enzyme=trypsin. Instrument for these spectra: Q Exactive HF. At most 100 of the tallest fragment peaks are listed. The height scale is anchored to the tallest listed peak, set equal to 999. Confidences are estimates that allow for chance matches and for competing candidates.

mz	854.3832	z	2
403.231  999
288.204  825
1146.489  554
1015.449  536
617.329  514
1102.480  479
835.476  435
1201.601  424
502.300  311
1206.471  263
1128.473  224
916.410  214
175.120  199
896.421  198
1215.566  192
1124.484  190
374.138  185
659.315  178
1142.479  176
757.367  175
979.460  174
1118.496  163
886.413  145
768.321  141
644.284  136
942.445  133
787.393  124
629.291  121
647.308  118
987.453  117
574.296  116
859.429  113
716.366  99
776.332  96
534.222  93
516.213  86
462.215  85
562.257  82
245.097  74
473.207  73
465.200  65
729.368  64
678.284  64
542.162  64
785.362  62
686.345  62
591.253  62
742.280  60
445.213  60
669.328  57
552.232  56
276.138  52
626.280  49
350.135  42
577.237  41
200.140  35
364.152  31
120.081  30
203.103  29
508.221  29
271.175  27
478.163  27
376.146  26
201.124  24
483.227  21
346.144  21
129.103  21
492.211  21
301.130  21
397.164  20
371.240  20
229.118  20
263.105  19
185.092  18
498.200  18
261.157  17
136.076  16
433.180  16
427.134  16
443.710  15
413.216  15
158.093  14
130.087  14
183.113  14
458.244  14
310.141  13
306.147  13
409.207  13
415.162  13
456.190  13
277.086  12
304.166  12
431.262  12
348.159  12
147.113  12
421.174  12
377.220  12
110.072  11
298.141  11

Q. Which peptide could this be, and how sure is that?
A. {"TTFDSIM[Oxidation]KC[Trioxidation]DVDIR": "90%"}

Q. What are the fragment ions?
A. 120.081 [imm. F], 158.093 [y1-NH3], 175.120 [y1], 185.092 [b2-H2O], 203.103 [b2], 271.175 [y2-NH3], 288.204 [y2], 348.159 [internal SIM[Oxidation]], 350.135 [internal FDS], 364.152 [internal TFD], 403.231 [y3], 427.134 [internal M[Oxidation]KC[Trioxidation]], 462.215 [b8-NH3++], 465.200 [b4], 502.300 [y4], 534.222 [b5-H2O], 542.162 [internal M[Oxidation]KC[Trioxidation]D], 552.232 [b5], 617.329 [y5], 647.308 [b6-H2O], 768.321 [y6], 896.421 [y7], 979.460 [y8-CH4SO], 1206.471 [b10]

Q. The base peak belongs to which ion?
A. The signal at m/z 403.231 corresponds to y3, namely the last 3 residues (DIR), charge 1+.

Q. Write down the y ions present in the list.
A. y1, y2, y3, y4, y5, y6 and y7.

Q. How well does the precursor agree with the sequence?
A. Error +1.6 ppm vs. calculated m/z 854.3818.